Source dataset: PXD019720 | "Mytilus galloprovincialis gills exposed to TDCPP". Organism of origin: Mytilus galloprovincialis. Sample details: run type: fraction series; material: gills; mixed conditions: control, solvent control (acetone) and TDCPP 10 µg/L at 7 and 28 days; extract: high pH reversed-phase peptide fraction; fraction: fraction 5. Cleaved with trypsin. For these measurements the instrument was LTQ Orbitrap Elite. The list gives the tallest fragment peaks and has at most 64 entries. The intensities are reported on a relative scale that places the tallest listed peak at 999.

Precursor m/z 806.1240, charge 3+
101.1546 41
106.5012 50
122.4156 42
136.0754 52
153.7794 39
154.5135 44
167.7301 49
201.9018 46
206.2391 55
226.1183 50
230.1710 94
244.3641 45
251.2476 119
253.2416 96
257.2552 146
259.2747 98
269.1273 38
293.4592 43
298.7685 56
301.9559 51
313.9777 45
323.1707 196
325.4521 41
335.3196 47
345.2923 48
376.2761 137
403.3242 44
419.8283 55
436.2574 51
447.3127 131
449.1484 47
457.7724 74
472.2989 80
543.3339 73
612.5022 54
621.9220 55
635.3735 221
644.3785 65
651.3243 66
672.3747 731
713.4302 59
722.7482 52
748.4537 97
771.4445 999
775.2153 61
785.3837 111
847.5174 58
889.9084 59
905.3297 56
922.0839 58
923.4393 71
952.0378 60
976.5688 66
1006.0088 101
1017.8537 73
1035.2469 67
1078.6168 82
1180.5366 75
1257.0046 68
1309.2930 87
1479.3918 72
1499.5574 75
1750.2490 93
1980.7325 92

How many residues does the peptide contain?
Residues: 18.

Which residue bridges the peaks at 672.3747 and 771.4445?
The peaks are 99.0698 apart, matching valine (V) with residue mass 99.0684.

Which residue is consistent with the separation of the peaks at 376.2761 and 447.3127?
For a gap of 71.0366, the match is alanine (A), with residue mass 71.0371.

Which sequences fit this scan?
(+229.16)-ELAEVPPQIYADLLGMAK(+229.16) 99%

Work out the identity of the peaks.
136.0754 = imm Y | 226.1183 = int. PQ | 230.1710 = whole tag | 323.1707 = int. PPQ | 376.2761 = y1 | 436.2574 = int. PPQI | 447.3127 = y2 | 472.2989 = b2 | 543.3339 = b3 | 635.3735 = y4 | 644.3785 = a4 | 672.3747 = b4 | 748.4537 = y5 | 771.4445 = b5 | 976.5688 = y7